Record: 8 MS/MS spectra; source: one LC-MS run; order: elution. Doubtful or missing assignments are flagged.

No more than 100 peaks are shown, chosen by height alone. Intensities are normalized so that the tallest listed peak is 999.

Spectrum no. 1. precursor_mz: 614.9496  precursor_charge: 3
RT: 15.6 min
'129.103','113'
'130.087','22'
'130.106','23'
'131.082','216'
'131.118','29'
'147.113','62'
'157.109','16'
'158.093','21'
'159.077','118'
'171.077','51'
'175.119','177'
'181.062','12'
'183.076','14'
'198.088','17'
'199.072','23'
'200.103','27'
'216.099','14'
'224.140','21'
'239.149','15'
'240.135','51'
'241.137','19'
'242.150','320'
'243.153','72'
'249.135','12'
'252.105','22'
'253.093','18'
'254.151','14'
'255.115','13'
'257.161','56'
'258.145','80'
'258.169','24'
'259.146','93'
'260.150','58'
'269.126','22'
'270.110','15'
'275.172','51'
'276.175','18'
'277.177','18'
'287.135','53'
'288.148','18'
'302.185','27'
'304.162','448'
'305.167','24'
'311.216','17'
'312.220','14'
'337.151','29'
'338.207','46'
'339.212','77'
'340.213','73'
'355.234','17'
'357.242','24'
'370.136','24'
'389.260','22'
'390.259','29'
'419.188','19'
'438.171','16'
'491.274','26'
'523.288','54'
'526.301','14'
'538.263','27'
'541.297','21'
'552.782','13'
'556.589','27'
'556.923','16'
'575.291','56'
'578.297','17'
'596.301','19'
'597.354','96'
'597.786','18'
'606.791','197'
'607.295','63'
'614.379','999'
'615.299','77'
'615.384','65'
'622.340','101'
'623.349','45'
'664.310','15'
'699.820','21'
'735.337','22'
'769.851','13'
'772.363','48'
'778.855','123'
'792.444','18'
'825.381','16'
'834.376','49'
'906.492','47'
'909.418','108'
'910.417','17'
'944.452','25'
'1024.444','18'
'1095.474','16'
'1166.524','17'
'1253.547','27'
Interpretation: SAQSAADHNATVDRDER (prob. 0.99)
Fragment ions: 304.162 = y2; 131.082 = a2; 606.791 = y10²⁺; 175.119 = y1; 778.855 = y14²⁺; 159.077 = b2; 607.295 = y10²⁺ 13C; 575.291 = y4; 287.135 = b3; 834.376 = y15-NH3²⁺; 772.363 = y6-NH3; 337.151 = y5-NH3²⁺; 200.103 = internal AQ; 538.263 = y9²⁺; 944.452 = y8-NH3; 305.167 = y2 13C; 735.337 = y13²⁺; 269.126 = b3-H2O; 699.820 = y12²⁺; 158.093 = y1-NH3; 419.188 = y3; 253.093 = internal DH; 597.786 = y10-H2O²⁺; 288.148 = y4²⁺; 198.088 = internal QS-H2O; 438.171 = internal ADHN; 157.109 = y1-H2O; 664.310 = y11²⁺; 270.110 = b3-NH3; 216.099 = internal QS; 769.851 = y14-H2O²⁺

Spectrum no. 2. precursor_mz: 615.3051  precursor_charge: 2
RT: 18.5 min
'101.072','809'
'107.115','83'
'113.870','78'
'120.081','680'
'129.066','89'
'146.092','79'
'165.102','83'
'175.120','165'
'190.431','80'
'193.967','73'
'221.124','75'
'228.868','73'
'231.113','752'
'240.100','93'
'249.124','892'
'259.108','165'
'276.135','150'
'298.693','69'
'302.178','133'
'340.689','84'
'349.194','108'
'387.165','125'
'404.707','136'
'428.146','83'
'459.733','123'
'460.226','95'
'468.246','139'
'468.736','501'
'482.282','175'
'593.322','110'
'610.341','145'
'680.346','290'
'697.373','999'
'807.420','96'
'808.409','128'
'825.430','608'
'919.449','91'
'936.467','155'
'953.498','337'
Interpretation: EFQQSQH(cam)LR (prob. 0.75)
Fragment ions: 697.373 = y5; 249.124 = a2; 101.072 = immonium Q; 120.081 = immonium F; 825.430 = y6; 468.736 = y7-NH3²⁺; 953.498 = y7; 680.346 = y5-NH3; 482.282 = y3; 175.120 = y1; 259.108 = b2-H2O; 936.467 = y7-NH3; 276.135 = internal FQ; 610.341 = y4; 468.246 = y7-H2O²⁺; 404.707 = y6-NH3²⁺; 808.409 = y6-NH3; 387.165 = b3-H2O; 593.322 = y4-NH3; 349.194 = y5²⁺; 807.420 = y6-H2O

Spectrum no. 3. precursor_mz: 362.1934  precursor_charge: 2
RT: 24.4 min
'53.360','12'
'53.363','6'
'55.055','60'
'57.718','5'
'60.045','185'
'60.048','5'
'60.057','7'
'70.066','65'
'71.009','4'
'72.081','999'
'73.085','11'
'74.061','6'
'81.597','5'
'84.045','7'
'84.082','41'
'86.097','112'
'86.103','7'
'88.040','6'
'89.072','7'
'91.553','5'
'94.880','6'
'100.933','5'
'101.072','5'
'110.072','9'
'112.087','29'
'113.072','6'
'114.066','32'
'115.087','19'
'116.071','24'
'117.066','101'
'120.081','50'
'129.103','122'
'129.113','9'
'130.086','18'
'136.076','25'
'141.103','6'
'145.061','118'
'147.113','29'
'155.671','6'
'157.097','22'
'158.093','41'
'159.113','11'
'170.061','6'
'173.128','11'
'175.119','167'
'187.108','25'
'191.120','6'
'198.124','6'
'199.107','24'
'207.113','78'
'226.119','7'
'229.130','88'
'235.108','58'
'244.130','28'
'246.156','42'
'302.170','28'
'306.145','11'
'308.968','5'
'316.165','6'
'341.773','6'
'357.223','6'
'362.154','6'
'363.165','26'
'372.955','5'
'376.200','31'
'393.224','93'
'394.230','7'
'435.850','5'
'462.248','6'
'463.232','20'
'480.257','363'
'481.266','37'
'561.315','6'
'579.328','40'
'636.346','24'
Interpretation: SGVSFAR (prob. 0.99)
Fragment ions: 72.081 = immonium V; 480.257 = y4; 60.045 = a1; 175.119 = y1; 129.103 = internal GV-CO; 145.061 = b2; 117.066 = a2; 393.224 = y3; 229.130 = y2-NH3; 207.113 = internal SF-CO; 235.108 = internal SF; 120.081 = immonium F; 246.156 = y2; 158.093 = y1-NH3; 579.328 = y5; 376.200 = y3-NH3; 112.087 = immonium R-NH3; 244.130 = b3; 187.108 = internal VS; 636.346 = y6; 157.097 = internal GV; 463.232 = y4-NH3; 306.145 = internal SFA; 73.085 = immonium V 13C; 159.113 = internal VS-CO; 129.113 = immonium R; 394.230 = y3 13C; 226.119 = b3-H2O; 561.315 = y5-H2O; 462.248 = y4-H2O

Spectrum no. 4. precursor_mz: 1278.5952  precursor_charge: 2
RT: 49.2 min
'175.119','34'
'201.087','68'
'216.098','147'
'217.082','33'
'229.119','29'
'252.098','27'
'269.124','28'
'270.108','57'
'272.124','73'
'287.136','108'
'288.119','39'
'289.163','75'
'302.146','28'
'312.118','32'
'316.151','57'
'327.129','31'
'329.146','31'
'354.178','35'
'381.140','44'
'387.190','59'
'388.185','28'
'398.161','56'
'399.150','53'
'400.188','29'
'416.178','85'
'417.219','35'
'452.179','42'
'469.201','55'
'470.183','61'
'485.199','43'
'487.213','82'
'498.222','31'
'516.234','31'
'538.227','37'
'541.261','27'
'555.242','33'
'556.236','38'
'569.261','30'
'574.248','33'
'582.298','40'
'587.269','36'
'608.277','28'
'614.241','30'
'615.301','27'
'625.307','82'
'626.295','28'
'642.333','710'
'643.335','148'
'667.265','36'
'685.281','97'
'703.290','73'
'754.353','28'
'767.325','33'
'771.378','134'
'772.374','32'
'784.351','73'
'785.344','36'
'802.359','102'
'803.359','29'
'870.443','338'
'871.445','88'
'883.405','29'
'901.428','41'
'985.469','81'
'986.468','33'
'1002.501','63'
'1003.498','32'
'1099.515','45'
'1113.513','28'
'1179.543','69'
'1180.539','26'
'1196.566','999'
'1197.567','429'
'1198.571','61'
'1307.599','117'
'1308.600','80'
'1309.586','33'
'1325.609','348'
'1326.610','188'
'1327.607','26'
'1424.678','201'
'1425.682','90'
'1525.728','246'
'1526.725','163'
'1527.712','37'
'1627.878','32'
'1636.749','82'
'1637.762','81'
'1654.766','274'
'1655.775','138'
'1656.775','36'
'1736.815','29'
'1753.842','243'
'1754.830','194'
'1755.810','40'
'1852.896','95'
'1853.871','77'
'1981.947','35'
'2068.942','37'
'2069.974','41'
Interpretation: SQAEASEVVETVEPNDVEPQQGGR at M+1 (prob. 0.99)
Fragment ions: 1196.566 = y11; 642.333 = y6; 1197.567 = y11 13C; 1325.609 = y12; 870.443 = y8; 1654.766 = y15; 1525.728 = y14; 1753.842 = y16; 1424.678 = y13; 1754.830 = y16 13C; 1326.610 = y12 13C; 1526.725 = y14 13C; 643.335 = y6 13C; 216.098 = b2; 1655.775 = y15 13C; 771.378 = y7; 1307.599 = y12-H2O; 287.136 = b3; 802.359 = b8; 685.281 = b7-H2O; 1852.896 = y17; 1425.682 = y13 13C; 871.445 = y8 13C; 416.178 = b4; 625.307 = y6-NH3; 487.213 = b5; 1636.749 = y15-H2O; 985.469 = y9; 1637.762 = y15-H2O 13C; 1308.600 = y12-H2O 13C; 289.163 = y3; 703.290 = b7; 784.351 = b8-H2O; 272.124 = internal AEA; 1179.543 = y11-NH3; 201.087 = internal AE; 1198.571 = y11 13C2; 387.190 = internal ASEV; 316.151 = internal SEV; 270.108 = b3-NH3; 469.201 = b5-H2O; 399.150 = b4-NH3; 1099.515 = y10; 901.428 = b9; 288.119 = internal EAS; 556.236 = b6-H2O; 1656.775 = y15 13C2; 354.178 = internal PQQ; 417.219 = y4; 1981.947 = y18; 175.119 = y1; 555.242 = internal PNDVE; 986.468 = y9 13C; 217.082 = internal SE; 574.248 = b6; 327.129 = internal PND; 329.146 = internal QAE; 803.359 = b8 13C; 1736.815 = y16-NH3; 229.119 = internal EV; 388.185 = a4; 754.353 = y7-NH3; 1113.513 = b11-H2O; 269.124 = b3-H2O; 1180.539 = y11-NH3 13C; 1327.607 = y12 13C2

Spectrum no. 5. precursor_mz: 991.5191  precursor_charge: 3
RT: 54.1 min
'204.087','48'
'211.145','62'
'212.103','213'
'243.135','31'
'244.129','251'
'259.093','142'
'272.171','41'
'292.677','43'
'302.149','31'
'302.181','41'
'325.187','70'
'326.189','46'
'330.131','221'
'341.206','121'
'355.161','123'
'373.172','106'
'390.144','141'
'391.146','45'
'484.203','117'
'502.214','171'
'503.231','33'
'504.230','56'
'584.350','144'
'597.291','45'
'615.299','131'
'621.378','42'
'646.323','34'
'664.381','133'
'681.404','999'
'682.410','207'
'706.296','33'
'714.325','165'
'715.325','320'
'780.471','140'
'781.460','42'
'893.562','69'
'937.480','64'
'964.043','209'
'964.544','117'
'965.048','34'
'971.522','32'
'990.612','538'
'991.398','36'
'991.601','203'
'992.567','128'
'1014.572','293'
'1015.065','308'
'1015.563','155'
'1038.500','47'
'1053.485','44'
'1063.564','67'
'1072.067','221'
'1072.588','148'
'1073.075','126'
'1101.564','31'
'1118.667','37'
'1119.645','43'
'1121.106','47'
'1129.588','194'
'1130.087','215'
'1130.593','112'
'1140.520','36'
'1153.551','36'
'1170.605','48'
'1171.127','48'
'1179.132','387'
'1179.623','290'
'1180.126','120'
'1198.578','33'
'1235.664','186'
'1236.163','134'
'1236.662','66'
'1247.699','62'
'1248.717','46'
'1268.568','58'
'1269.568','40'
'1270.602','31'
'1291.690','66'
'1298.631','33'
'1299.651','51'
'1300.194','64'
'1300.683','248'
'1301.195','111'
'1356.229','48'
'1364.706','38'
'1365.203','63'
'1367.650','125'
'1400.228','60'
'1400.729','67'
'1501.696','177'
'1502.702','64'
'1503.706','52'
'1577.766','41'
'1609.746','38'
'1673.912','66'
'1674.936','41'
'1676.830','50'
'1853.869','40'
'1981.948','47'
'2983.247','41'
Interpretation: TAAEEIVDDTPRPSLEEQPLVPPKSPR at M+1 (prob. 0.99)
Fragment ions: 681.404 = y6; 1179.132 = y21²⁺; 1015.065 = y18²⁺ 13C; 1014.572 = y18²⁺; 1179.623 = y21²⁺ 13C; 244.129 = b3; 1072.067 = y19²⁺; 330.131 = internal AEE; 1130.087 = y20²⁺ 13C; 964.043 = y17²⁺; 682.410 = y6 13C; 1129.588 = y20²⁺; 1235.664 = y22²⁺; 502.214 = b5; 1015.563 = y18²⁺ 13C2; 584.350 = y5; 259.093 = internal EE; 780.471 = y7; 1236.163 = y22²⁺ 13C; 664.381 = y6-NH3; 615.299 = b6; 355.161 = b4-H2O; 341.206 = y6²⁺; 1180.126 = y21²⁺ 13C2; 964.544 = y17²⁺ 13C; 484.203 = b5-H2O; 1130.593 = y20²⁺ 13C2; 373.172 = b4; 893.562 = y8; 1063.564 = y19-NH3²⁺; 1400.729 = y25²⁺ 13C; 1236.662 = y22²⁺ 13C2; 1673.912 = y15; 1291.690 = y23-NH3²⁺; 1300.194 = y23²⁺; 1365.203 = y24²⁺ 13C; 1247.699 = y11; 211.145 = internal PL; 1400.228 = y25²⁺; 1170.605 = y21-NH3²⁺; 1981.948 = b18; 597.291 = b6-H2O; 292.677 = y5²⁺; 1577.766 = b15-H2O; 272.171 = y2; 1853.869 = b17; 1364.706 = y24²⁺; 1118.667 = y10; 965.048 = y17²⁺ 13C2; 1298.631 = b12; 243.135 = internal EI

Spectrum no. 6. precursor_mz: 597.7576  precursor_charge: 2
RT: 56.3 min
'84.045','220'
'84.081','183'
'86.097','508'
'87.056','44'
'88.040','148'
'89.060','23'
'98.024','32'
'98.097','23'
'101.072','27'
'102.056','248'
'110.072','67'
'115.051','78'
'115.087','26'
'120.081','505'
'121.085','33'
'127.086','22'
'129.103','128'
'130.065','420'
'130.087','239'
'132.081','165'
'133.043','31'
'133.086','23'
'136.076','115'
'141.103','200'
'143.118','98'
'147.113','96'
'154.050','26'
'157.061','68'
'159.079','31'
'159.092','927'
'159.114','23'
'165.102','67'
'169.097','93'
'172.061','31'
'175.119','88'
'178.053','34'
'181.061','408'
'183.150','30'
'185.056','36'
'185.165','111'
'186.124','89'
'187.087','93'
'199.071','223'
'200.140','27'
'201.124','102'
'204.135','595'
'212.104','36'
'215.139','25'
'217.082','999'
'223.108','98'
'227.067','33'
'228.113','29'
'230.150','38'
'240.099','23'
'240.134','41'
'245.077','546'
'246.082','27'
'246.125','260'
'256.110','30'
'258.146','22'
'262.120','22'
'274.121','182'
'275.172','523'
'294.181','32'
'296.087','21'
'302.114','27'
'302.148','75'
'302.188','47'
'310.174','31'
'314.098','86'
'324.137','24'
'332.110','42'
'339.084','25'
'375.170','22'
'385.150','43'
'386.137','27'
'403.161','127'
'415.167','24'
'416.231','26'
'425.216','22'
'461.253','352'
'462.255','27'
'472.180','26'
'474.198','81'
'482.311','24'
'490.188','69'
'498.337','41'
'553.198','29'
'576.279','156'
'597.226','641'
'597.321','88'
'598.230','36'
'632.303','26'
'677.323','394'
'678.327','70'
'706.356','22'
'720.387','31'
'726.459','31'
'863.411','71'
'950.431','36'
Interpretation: unknown

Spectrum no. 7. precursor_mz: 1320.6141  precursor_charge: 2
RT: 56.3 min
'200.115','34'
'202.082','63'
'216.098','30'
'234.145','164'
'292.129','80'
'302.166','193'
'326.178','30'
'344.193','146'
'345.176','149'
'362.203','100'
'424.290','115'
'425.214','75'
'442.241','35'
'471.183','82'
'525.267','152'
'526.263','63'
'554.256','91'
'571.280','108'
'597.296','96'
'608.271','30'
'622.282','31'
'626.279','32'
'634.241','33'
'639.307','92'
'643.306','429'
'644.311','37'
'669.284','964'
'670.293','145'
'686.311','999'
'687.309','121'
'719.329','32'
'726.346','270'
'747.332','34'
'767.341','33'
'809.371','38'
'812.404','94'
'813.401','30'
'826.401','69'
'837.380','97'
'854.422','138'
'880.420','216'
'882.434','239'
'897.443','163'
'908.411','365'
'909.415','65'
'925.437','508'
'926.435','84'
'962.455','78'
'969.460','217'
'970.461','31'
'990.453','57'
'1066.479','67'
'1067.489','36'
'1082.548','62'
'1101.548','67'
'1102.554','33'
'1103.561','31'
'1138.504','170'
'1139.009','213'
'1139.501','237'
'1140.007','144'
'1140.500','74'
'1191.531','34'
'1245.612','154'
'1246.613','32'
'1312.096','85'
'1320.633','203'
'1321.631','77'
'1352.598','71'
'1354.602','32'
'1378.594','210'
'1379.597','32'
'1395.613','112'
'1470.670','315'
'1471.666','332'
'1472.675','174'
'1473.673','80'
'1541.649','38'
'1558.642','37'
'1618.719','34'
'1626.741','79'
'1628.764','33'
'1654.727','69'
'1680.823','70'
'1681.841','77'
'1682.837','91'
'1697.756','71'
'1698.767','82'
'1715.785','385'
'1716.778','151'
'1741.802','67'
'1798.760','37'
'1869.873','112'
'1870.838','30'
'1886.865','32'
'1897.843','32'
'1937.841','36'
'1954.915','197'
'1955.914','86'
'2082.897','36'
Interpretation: (carb)-RLEEDPAAPGGGSDYLSGVSNYQSK (prob. 0.90)
Fragment ions: 686.311 = b5; 669.284 = b5-NH3; 925.437 = b8; 1715.785 = y17; 908.411 = b18²⁺; 726.346 = y6; 882.434 = y8; 969.460 = y9; 1378.594 = b14-NH3; 1954.915 = y20; 234.145 = y2; 897.443 = a8; 1245.612 = y11; 525.267 = y4; 1716.778 = y17 13C; 345.176 = y3-NH3; 344.193 = y3-H2O; 670.293 = b5-NH3 13C; 687.309 = b5 13C; 1395.613 = b14; 571.280 = b4; 362.203 = y3; 837.380 = b7-NH3; 639.307 = y5; 554.256 = b4-NH3; 1955.914 = y20 13C; 1312.096 = precursor-NH3²⁺; 926.435 = b8 13C; 471.183 = internal PGGGSD; 1698.767 = y17-NH3; 292.129 = internal YQ; 425.214 = b3-NH3; 1654.727 = b16-NH3; 202.082 = internal SN; 1082.548 = y10; 1541.649 = b15-NH3; 442.241 = b3; 200.115 = b1; 1897.843 = b19-NH3; 1246.613 = y11 13C; 1379.597 = b14-NH3 13C; 970.461 = y9 13C; 622.282 = y5-NH3; 216.098 = internal QS

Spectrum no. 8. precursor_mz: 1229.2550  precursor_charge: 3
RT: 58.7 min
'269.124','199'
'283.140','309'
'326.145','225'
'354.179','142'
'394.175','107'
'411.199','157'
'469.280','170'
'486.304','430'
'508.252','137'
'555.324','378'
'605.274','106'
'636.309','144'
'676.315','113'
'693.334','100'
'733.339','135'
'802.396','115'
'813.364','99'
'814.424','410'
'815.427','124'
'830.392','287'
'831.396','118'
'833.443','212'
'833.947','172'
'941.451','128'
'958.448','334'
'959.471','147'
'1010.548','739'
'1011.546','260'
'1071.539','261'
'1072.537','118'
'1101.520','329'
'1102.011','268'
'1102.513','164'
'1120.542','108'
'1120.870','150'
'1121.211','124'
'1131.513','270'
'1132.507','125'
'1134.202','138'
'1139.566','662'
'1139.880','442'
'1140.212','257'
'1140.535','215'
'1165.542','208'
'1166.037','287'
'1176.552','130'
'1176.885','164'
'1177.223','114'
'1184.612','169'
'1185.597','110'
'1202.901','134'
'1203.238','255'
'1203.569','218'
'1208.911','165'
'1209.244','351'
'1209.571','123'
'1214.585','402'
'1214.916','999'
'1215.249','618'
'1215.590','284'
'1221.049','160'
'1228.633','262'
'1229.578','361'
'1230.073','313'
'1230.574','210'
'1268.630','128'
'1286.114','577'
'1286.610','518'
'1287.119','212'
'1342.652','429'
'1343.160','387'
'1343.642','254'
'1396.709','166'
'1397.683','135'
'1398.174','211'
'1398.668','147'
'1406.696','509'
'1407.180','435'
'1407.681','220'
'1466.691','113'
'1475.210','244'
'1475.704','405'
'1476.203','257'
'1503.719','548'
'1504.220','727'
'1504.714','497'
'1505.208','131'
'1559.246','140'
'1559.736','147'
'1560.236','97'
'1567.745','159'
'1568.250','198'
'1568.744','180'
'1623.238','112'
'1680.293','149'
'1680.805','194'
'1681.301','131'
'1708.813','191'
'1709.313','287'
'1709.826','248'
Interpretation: EKALELNGSDMGGGFYLVVDEPRPRGDSSGGGGFGR at M+2 (prob. 0.50) / EKALELN(deam)GSDMGGGFYLVVDEPRPRGDSSGGGGFGR at M+1 (prob. 0.10)
The 1 Da shift has two readings: isotope or deamidation.
Fragment ions (first sequence): 1568.250 = b30²⁺ 13C; 1568.744 = b30²⁺ 13C2; 1567.745 = b30²⁺; 1559.736 = b30-NH3²⁺ 13C; 1559.246 = b30-NH3²⁺; 941.451 = b18²⁺; 676.315 = y8-H2O; 1560.236 = b30-NH3²⁺ 13C2

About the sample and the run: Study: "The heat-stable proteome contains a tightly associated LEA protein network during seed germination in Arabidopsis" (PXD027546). Taxonomy: Arabidopsis thaliana. Heat-stable protein fraction (95 °C, 10 min); filter-aided urea digestion with trypsin/Lys-C; C18 desalting; nanoLC on a PepMap C18 25 cm column with a 120 min gradient; Q Exactive HF, data-dependent top-10 positive-mode acquisition. Experimental condition: strain: Col-0; genotype: wild type; extract: heat-stable protein fraction. Protease used: trypsin. For these measurements the instrument was Q Exactive HF and fragmentation was done by HCD.